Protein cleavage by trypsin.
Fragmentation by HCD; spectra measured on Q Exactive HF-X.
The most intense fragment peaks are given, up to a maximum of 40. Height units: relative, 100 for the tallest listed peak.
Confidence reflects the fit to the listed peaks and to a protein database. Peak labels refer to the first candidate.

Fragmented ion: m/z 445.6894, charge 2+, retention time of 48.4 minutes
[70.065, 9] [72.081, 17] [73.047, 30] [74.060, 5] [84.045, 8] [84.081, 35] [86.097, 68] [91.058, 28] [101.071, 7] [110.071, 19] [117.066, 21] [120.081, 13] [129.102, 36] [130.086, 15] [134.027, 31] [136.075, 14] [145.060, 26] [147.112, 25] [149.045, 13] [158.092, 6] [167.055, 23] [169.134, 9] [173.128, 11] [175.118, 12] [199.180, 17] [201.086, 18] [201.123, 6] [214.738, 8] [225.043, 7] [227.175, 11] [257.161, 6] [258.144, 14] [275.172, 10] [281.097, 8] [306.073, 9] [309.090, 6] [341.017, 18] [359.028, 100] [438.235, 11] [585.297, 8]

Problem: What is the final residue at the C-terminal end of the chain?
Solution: It is lysine (K).

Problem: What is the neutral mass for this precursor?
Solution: Taking the proton mass 1.00728 off the m/z and then multiplying by 2 gives 889.364 Da.

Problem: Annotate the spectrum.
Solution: 147.11 y1+ +K | 275.17 y2+ +Q | 438.24 y3+ +Y | 585.30 y4+ +F | 145.06 b2+ +SG | 306.07 b3+ +C[Carboxymethyl] | 129.10 y1-H2O+ | 130.09 y1-NH3+ | 257.16 y2-H2O+ | 258.14 y2-NH3+ | 117.07 a2+ | 84.05 immonium Q-NH3 | 84.08 immonium K-NH3 | 101.07 immonium Q | 120.08 immonium F | 136.08 immonium Y

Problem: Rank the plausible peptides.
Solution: SGC[Carboxymethyl]FYQK (firm)

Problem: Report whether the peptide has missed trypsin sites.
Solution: No.

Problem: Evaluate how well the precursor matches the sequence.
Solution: The calculated m/z equals 445.6893; accordingly, the error equals +0.3 ppm.